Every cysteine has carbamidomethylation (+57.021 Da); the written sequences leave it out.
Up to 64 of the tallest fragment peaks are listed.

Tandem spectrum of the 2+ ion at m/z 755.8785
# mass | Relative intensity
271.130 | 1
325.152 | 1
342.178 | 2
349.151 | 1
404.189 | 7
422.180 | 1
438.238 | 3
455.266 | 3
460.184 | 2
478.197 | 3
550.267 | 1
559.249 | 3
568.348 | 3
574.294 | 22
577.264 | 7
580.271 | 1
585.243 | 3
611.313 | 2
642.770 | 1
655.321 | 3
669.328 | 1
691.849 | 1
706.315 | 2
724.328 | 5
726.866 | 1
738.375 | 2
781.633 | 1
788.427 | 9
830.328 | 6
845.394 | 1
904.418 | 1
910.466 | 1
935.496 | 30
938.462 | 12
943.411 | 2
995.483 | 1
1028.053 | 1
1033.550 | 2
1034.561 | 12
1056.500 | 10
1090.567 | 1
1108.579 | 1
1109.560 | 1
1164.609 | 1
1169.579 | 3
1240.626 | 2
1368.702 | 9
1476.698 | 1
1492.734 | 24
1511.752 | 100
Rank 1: QAAAIILNMYCSR, probability 0.90
Bonds covered: 8 of 12; From protein: Stalled ribosome sensor GCN1 (Gcn1, E9PVA8); Residues: 2169-2181; Neutral mass: 1509.742 Da; Order not fixed by the main ion series: N8-M9, C11-R13
Annotation: 325.152 [b4-NH3]; 342.178 [b4]; 422.180 [y3]; 438.238 [b5-NH3]; 455.266 [b5]; 568.348 [b6]; 585.243 [y4]; 691.849 [y12(2+)]; 830.328 [y6]; 943.411 [y7]; 1056.500 [y8]; 1169.579 [y9]; 1240.626 [y10]

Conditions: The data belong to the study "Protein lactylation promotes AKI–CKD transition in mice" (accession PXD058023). The material is from Mus musculus. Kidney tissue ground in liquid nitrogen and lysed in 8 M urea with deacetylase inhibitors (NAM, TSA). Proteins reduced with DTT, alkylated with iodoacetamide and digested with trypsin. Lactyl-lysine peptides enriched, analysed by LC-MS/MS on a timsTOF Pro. Sample conditions: material: kidney. For digestion, trypsin was used. The mass spectrometer used for acquisition was timsTOF Pro. These are deconvoluted peaks, so an ion of higher charge, the precursor included, can appear at its 1+ m/z.